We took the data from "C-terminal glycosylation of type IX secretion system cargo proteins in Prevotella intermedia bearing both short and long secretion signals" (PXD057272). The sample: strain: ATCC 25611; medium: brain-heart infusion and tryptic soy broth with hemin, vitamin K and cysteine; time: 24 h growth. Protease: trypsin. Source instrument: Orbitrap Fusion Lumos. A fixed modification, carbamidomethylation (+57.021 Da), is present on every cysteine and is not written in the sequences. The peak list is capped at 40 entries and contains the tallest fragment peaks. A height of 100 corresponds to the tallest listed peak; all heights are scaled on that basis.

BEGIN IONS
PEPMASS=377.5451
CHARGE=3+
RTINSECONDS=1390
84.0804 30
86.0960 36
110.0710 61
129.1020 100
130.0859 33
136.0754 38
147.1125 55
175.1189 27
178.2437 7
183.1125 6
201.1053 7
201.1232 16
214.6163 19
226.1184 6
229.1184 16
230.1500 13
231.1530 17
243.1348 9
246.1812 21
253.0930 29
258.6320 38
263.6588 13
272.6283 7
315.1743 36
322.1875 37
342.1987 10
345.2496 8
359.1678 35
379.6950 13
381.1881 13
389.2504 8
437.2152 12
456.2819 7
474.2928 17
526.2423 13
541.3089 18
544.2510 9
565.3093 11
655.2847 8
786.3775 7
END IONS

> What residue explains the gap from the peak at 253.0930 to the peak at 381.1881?
Difference 128.0951, in line with lysine (K) (residue mass 128.0950).

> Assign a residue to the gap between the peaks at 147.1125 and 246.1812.
Gap 99.0687: valine (V), residue mass 99.0684.

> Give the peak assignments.
y(1) +K (147.1125) | y(2) +V (246.1812) | y(3) +V (345.2496) | y(4) +E (474.2928) | b(2) +HD (253.0930) | b(3) +K (381.1881) | b(4) +Y (544.2510) | b(4)^2 (272.6283) | b(6) +IE (786.3775) | y(1)-18 (129.1020) | y(1)-17 (130.0859) | y(4)-18 (456.2819) | b(4)-18 (526.2423) | internal-EV-28 (201.1232) | internal-EV (229.1184) | internal-IE (243.1348) | imm K-17 (84.0804) | imm L/I (86.0960) | imm H (110.0710) | imm Y (136.0754)

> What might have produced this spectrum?
HDKYIEVVK, 99%